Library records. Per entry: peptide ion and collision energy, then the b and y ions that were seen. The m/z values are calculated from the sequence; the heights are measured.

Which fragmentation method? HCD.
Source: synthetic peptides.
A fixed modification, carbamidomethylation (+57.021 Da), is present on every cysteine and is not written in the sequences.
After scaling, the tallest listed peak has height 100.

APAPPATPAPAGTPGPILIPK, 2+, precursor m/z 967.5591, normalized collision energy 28
847.996: 100 (y18++)
244.166: 61 (y2+)
1328.794: 38 (y14+)
1100.573: 29 (b13+)
606.325: 26 (b7+)
883.514: 12 (y19++)
147.113: 11 (y1+)
1690.953: 10 (b19+)
357.250: 9 (y3+)
774.414: 9 (b9+)
834.545: 8 (y8+)

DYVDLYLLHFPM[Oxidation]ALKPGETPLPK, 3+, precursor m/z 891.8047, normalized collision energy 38
244.166: 100 (y2+)
279.098: 87 (b2+)
838.467: 55 (y8+)
493.193: 27 (b4+)
454.302: 21 (y4+)
378.166: 19 (b3+)
147.113: 17 (y1+)
606.277: 11 (b5+)
966.562: 10 (y9+)
1394.771: 10 (y13+)
555.350: 8 (y5+)
769.340: 7 (b6+)
882.424: 6 (b7+)
1132.567: 5 (b9+)
697.889: 5 (y13++)
839.953: 4 (y15++)
1279.636: 4 (b10+)
419.737: 3 (y8++)
995.508: 3 (b8+)
995.511: 3 (b17++)
741.414: 3 (y7+)
357.250: 3 (y3+)
771.423: 3 (y14++)
1034.569: 2 (y18++)
1150.683: 2 (y11+)
1541.840: 2 (y14+)
896.495: 2 (y16++)
1678.899: 2 (y15+)
1079.646: 2 (y10+)

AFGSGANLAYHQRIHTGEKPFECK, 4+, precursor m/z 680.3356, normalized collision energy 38
307.143: 100 (y2+)
219.113: 85 (b2+)
147.113: 50 (y1+)
965.473: 48 (y15++)
1000.992: 46 (y16++)
883.941: 40 (y14++)
815.412: 39 (y13++)
808.402: 29 (y6+)
994.466: 26 (y8+)
436.186: 24 (y3+)
1095.514: 21 (y9+)
743.372: 20 (y18+++)
270.139: 19 (y6+++)
705.358: 19 (y17+++)
834.077: 17 (y22+++)
1114.555: 17 (y18++)
812.411: 14 (b15++)
786.059: 13 (y20+++)
583.254: 12 (y4+)
667.664: 12 (y16+++)
276.134: 12 (b3+)
789.389: 12 (b9+)
937.445: 11 (y7+)
292.131: 11 (y4++)

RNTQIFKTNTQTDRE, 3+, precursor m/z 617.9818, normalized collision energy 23
613.342: 100 (b5+)
760.410: 83 (b6+)
774.892: 74 (b13++)
964.433: 73 (y8+)
495.280: 68 (b8++)
304.162: 64 (y2+)
863.385: 53 (y7+)
552.301: 52 (b9++)
482.720: 49 (y8++)
648.295: 48 (y5+)
520.236: 39 (y4+)
888.505: 38 (b7+)
620.302: 34 (y10++)
500.258: 32 (b4+)
602.825: 23 (b10++)
444.756: 20 (b7++)
1092.528: 16 (y9+)
666.855: 15 (b11++)

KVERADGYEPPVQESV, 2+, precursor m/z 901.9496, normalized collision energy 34
1048.506: 100 (b9+)
755.393: 66 (y7+)
573.283: 47 (b10++)
699.378: 25 (b6+)
621.809: 23 (b11++)
735.373: 17 (b13++)
919.463: 15 (b8+)
671.344: 14 (b12++)
756.400: 14 (b7+)
205.118: 13 (y2+)
799.894: 10 (b14++)
1145.559: 10 (b10+)
1341.680: 10 (b12+)
658.341: 7 (y6+)
462.219: 6 (y4+)
843.410: 6 (b15++)
524.757: 5 (b9++)
118.086: 5 (y1+)
513.314: 4 (b4+)
460.235: 3 (b8++)
334.161: 2 (y3+)
584.352: 2 (b5+)
884.436: 1 (y8+)
1242.611: 1 (b11+)
1469.738: 1 (b13+)
357.213: 1 (b3+)
228.171: 1 (b2+)

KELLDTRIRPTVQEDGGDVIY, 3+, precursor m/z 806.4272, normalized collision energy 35
1012.524: 100 (b18++)
182.081: 22 (y1+)
1062.058: 14 (b19++)
897.989: 13 (b15++)
295.165: 9 (y2+)
599.340: 8 (b5+)
955.010: 3 (b17++)
1118.600: 3 (b20++)
840.476: 2 (b14++)
258.145: 1 (b2+)
909.971: 1 (y16++)
371.229: 1 (b3+)
484.313: 1 (b4+)
711.925: 1 (b12++)

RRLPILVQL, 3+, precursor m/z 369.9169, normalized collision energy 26
375.261: 100 (b6++)
424.795: 93 (b7++)
488.824: 50 (b8++)
132.102: 18 (y1+)
318.719: 15 (b5++)
749.514: 8 (b6+)
848.583: 3 (b7+)
636.430: 2 (b5+)
260.160: 1 (y2+)
213.650: 1 (b3++)
157.108: 1 (b2++)

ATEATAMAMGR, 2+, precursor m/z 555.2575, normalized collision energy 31
808.380: 100 (y8+)
636.296: 97 (y6+)
737.343: 96 (y7+)
565.258: 91 (y5+)
175.119: 81 (y1+)
937.423: 69 (y9+)
434.218: 55 (y4+)
173.092: 44 (b2+)
302.135: 28 (b3+)

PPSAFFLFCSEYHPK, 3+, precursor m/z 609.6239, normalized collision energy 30
760.403: 100 (b7+)
647.319: 61 (b6+)
920.393: 49 (y7+)
244.166: 42 (y2+)
500.250: 29 (b5+)
1067.462: 26 (y8+)
907.471: 19 (b8+)
673.330: 15 (y5+)
147.113: 15 (y1+)
460.700: 13 (y7++)
544.288: 13 (y4+)
353.182: 7 (b4+)
282.145: 6 (b3+)
381.224: 6 (y3+)
534.234: 5 (y8++)
191.116: 3 (y3++)

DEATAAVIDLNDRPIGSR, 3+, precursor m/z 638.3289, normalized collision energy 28
713.394: 100 (y13++)
748.913: 89 (y14++)
799.436: 76 (y15++)
245.077: 65 (b2+)
834.955: 65 (y16++)
677.875: 58 (y12++)
628.341: 48 (y11++)
316.114: 25 (b3+)
514.286: 23 (y9++)
800.437: 19 (y7+)
571.799: 13 (y10++)
417.162: 11 (b4+)
685.410: 7 (y6+)
343.209: 7 (y6++)
559.236: 5 (b6+)
529.309: 4 (y5+)
488.199: 3 (b5+)
175.119: 2 (y1+)
658.304: 2 (b7+)
457.744: 2 (y8++)
400.722: 1 (y7++)
319.172: 1 (y3+)
432.257: 1 (y4+)
899.476: 1 (y17++)

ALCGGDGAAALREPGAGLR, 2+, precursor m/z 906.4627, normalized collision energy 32
619.852: 100 (y13++)
570.336: 26 (y6+)
1242.590: 11 (b13+)
175.119: 9 (y1+)
699.378: 4 (y7+)
1637.806: 3 (b18+)
814.402: 3 (y17++)
734.387: 3 (y16++)
1113.547: 2 (b12+)
345.159: 2 (b3+)
1467.701: 1 (b16+)
185.128: 1 (b2+)
773.325: 1 (b9+)
844.362: 1 (b10+)
677.365: 1 (y14++)
520.304: 1 (y10++)
870.944: 1 (y18++)
345.224: 1 (y3+)
574.229: 1 (b6+)
702.288: 1 (b8+)
705.876: 1 (y15++)
591.341: 1 (y12++)
402.181: 1 (b4+)
555.823: 1 (y11++)
459.202: 1 (b5+)
288.203: 1 (y2+)

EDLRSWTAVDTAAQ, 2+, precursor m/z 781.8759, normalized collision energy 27
147.076: 100 (y1+)
218.114: 89 (y2+)
1058.526: 41 (b9+)
1416.675: 39 (b13+)
1345.638: 38 (b12+)
637.804: 29 (b11++)
959.458: 27 (b8+)
1173.553: 24 (b10+)
289.151: 14 (y3+)
529.767: 13 (b9++)
587.280: 13 (b10++)
1274.601: 12 (b11+)
888.421: 11 (b7+)
480.233: 10 (b8++)
505.225: 10 (y5+)
787.373: 9 (b6+)
390.198: 8 (y4+)
673.323: 5 (b12++)
514.262: 4 (b4+)
604.294: 4 (y6+)
708.841: 3 (b13++)
601.294: 2 (b5+)
675.331: 2 (y7+)
245.077: 2 (b2+)
444.714: 1 (b7++)
776.378: 1 (y8+)
1205.591: 1 (y11+)
358.161: 1 (b3+)

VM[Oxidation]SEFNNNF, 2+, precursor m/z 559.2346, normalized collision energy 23
166.086: 100 (y1+)
838.340: 43 (b7+)
463.186: 42 (b4+)
724.297: 39 (b6+)
610.254: 34 (b5+)
952.383: 27 (b8+)
280.129: 25 (y2+)
247.111: 17 (b2+)
334.143: 10 (b3+)
508.215: 9 (y4+)
394.172: 6 (y3+)